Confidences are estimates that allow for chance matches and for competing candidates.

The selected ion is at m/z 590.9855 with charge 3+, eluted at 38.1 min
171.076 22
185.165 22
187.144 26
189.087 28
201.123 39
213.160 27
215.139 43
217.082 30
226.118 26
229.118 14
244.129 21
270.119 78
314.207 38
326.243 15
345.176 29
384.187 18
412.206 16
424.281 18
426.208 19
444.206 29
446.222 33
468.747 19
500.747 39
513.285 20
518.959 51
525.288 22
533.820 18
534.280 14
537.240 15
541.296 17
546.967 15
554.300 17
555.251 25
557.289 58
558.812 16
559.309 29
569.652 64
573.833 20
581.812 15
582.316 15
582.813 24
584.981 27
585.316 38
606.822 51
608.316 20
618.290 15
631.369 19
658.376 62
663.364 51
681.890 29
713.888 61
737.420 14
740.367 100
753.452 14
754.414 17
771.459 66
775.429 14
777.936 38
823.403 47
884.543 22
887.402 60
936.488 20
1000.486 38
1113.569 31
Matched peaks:
270.119	y3 +HGG
426.208	y5 +GV
555.251	y6 +E
740.367	y8 +GK
887.402	y9 +M[+15.9949]
444.206	y9^2+
1000.486	y10 +L
500.747	y10^2+
1113.569	y11 +L
557.289	y11^2+
606.822	y12^2+ +V
663.364	y13^2+ +L
713.888	y14^2+ +T
777.936	y15^2+ +K
518.959	y15^3+
217.082	b2 +TD
345.176	b3 +K
446.222	b4 +T
559.309	b5 +L
658.376	b6 +V
771.459	b7 +L
884.543	b8 +L
537.240	y6-18
823.403	y9-64
412.206	y9-64^2+
936.488	y10-64
468.747	y10-64^2+
525.288	y11-64^2+
631.369	y13-64^2+
681.890	y14-64^2+
541.296	b5-18
753.452	b7-18
189.087	a2
569.652	parent-64^3+
584.981	parent-18^3+
185.165	internal-LV-28
187.144	internal-TL-28
213.160	internal-LV
215.139	internal-TL
244.129	internal-DK
314.207	internal-TLV
326.243	internal-LVL
585.316	parent-18^3+ 13C
Rank 1: TDKTLVLLM[+15.9949]GKEGVHGG (firm)
Modifications: oxidation on M9
Calculated mass: 1769.9346 Da
Precursor error: +0.1 ppm
Matched intensity: 80%
Bond coverage: 11 of 16
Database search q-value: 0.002
Species: Homo sapiens
Measured neutral mass: 1769.935 Da
Residues the ladder does not order: T1-D2, G10-K11, G13-V14, H15-G17

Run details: organism=Homo sapiens. Sample details: strain: LP-1; material: cell line MHC class I immunopeptides; extract: 50% acetonitrile C18 elution. Peptides analyzed as is, no protease digest. Acquisition: HCD on Q Exactive.